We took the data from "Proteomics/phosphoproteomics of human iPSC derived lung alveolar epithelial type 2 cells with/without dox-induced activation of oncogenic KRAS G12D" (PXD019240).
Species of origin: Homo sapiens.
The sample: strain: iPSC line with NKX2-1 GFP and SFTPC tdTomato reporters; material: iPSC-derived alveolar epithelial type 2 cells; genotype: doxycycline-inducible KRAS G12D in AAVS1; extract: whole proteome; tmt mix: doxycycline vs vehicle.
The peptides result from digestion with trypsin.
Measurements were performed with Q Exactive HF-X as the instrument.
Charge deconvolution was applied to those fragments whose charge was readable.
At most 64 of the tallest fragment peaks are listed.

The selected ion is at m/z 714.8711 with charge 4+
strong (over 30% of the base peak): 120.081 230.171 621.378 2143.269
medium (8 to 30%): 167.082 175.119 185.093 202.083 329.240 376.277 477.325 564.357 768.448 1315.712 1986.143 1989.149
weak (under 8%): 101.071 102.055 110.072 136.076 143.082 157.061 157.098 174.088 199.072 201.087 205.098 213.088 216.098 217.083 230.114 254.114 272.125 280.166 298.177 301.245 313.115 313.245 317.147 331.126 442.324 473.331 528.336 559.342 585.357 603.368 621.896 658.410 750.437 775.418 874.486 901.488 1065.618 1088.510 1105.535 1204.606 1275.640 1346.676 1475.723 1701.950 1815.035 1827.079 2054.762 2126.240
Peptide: NSESESNK[+229.1629]VAAETQSPSLFGSTK[+229.1629]
Conf.: confident
Calculated mass: 2855.4554 Da
Error: -0.1 ppm
Matched intensity: 53%
Backbone bonds with an ion: 13 of 22
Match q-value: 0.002
Protein match: Nuclear pore complex protein Nup50 (NUP50, Q9UKX7)
Organism: Homo sapiens
Observed mass: 2855.455 Da
Fragment ions:
101.071: imm Q
102.055: imm E
120.081: imm F
174.088: a2
202.083: b2
230.171: cleaved tag
254.114: int. AAE-18
272.125: int. AAE
280.166: int. PSL-18
298.177: int. PSL
313.115: b3-18
317.147: int. TQS
331.126: b3
376.277: y1
477.325: y2
559.342: int. SNK[+229.1629]
564.357: y3
603.368: y4-18
621.378: y4
658.410: int. SNK[+229.1629]V
750.437: y5-18
768.448: y5
1065.618: y8
1088.510: b8-17
1105.535: b8
1204.606: b9
1275.640: b10
1346.676: b11
1475.723: b12